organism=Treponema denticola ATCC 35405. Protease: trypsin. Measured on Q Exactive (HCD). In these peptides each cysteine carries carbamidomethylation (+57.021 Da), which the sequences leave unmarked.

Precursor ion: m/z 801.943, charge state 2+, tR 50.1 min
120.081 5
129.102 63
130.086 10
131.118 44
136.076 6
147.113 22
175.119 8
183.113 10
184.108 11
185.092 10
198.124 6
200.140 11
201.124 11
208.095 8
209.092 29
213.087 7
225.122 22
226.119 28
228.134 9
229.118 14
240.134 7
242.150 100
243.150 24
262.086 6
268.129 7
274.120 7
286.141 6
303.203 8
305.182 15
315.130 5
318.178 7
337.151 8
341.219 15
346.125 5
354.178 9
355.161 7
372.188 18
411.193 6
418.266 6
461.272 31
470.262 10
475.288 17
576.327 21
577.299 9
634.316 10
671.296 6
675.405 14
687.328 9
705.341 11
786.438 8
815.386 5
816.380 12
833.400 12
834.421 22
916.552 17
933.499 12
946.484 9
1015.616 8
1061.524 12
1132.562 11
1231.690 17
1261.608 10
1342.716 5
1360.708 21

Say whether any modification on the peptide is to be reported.
The answer is no.

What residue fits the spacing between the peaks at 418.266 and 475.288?
Delta = 57.022; match: glycine (G) (residue mass 57.021).

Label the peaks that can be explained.
129.102	y1-H2O
130.086	y1-NH3
147.113	y1
226.119	b2-NH3
228.134	internal GLG
305.182	y3
341.219	internal VIQ
346.125	internal ESE
354.178	b3-H2O
355.161	b3-NH3
372.188	b3
418.266	y4
470.262	internal EVIQ
475.288	y5
675.405	y7
687.328	b6
786.438	y8-NH3
916.552	y9
1015.616	y10
1231.690	y12
1342.716	y13-H2O

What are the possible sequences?
NKESEVIQVTGLGTK (0.99)

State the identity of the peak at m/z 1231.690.
m/z 1231.690: y12, the last 12 residues (SEVIQVTGLGTK), charge 1+.

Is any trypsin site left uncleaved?
Yes, 1; the enzyme did not cut after K2.

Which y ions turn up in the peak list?
y1, y3, y4, y5, y7, y9, y10 and y12.

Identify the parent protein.
SIMPL domain-containing protein (TDE_1796, Q73LN0), residues 36 to 50.